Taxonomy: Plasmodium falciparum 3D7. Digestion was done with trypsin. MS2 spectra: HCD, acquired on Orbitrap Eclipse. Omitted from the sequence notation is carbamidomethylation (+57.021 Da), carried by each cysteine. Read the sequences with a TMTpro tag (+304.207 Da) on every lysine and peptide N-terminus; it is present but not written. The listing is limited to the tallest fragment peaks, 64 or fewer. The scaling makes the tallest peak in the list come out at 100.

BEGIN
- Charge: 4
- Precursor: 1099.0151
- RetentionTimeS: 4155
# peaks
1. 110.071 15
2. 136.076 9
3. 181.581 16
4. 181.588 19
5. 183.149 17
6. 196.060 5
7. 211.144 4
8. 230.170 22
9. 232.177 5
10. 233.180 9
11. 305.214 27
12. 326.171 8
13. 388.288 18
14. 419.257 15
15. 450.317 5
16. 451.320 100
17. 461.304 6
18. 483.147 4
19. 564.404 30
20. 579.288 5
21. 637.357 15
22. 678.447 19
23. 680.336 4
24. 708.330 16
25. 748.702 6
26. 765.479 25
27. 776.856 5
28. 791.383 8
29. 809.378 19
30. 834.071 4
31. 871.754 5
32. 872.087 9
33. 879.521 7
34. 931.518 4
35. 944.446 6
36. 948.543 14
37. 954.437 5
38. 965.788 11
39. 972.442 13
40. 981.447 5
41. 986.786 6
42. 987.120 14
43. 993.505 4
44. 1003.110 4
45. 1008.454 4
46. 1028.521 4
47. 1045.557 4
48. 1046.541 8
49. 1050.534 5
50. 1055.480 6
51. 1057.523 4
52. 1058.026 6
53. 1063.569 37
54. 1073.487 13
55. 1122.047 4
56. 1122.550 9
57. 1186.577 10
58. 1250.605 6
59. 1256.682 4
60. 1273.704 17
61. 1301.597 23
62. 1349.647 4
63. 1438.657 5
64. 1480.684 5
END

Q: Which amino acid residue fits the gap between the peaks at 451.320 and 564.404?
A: Measured gap 113.084 versus residue mass 113.084: a match to leucine or isoleucine (L/I).

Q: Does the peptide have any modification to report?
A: Yes. Modification list: oxidation on M17, oxidation on M18 and phosphorylation on S23.

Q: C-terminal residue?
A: K = lysine.

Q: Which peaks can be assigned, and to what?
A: y1 451.320 | y7-98 1063.569 | y2 564.404 | tag ion 305.214 | y4 765.479 | b8 1301.597 | b4 809.378 | y3 678.447 | internal PI-28 183.149 | y9-98 1273.704 | b3 708.330 | y9-98^2 637.357 | b1 419.257 | Imm-H 110.071 | y6-98 948.543 | b5 972.442 | b6 1073.487 | b7 1186.577 | b13^2 13C 1122.550 | Imm-Y 136.076 | b16^3 13C 872.087 | internal DPI 326.171 | y5 879.521 | b12^2 13C 1058.026 | b6-18 1055.480 | a5 944.446 | b2 579.288 | b9 1438.657 | b5-18 954.437 | b10^2 776.856 | b16^3 871.754 | a3 680.336 | b12^2 1057.523 | b13^2 1122.047 | internal PI 211.144

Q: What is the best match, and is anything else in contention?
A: NCETYTIDHNKEEQQNM[+15.9949]M[+15.9949]DPIDS[+79.9663]NSNIK
Match probability: 0.99